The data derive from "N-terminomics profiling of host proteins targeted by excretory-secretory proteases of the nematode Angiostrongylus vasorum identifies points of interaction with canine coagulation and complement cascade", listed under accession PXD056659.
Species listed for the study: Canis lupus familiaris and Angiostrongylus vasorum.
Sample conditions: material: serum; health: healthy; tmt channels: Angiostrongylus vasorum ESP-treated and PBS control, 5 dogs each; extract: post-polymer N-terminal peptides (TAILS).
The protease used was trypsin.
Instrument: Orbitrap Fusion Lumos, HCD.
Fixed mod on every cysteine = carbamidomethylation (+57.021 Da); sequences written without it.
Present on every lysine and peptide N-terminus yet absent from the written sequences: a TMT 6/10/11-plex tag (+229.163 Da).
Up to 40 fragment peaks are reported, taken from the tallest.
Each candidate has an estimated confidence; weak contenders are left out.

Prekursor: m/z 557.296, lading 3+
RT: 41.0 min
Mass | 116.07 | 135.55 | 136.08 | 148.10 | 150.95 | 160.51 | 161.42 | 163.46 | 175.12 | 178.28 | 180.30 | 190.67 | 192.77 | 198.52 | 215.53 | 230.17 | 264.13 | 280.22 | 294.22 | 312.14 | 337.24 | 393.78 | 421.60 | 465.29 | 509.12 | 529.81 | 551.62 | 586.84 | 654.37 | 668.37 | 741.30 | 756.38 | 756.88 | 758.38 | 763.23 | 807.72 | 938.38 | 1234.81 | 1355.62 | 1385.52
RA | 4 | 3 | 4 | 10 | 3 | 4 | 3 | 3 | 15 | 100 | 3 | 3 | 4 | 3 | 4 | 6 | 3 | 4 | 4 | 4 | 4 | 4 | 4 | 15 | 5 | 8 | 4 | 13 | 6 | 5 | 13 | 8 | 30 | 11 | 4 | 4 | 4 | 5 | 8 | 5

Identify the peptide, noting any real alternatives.
KNLDENYCR (confidence 99%)

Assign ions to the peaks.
{"y1": 175.12, "y5": 741.30, "b1++": 294.22, "b4++": 465.29, "b5++": 529.81, "b6++": 586.84, "b7++": 668.37, "p-NH3+++": 551.62, "Imm-Y": 136.08, "tag ion": 230.17}

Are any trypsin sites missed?
1, after K1.

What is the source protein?
Plasminogen (Q8WMR1, Canis lupus), residues 220 to 228; the same sequence is also encoded elsewhere (other genes: 1).

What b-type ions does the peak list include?
b1, b4, b5, b6 and b7.

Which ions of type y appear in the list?
y1 and y5.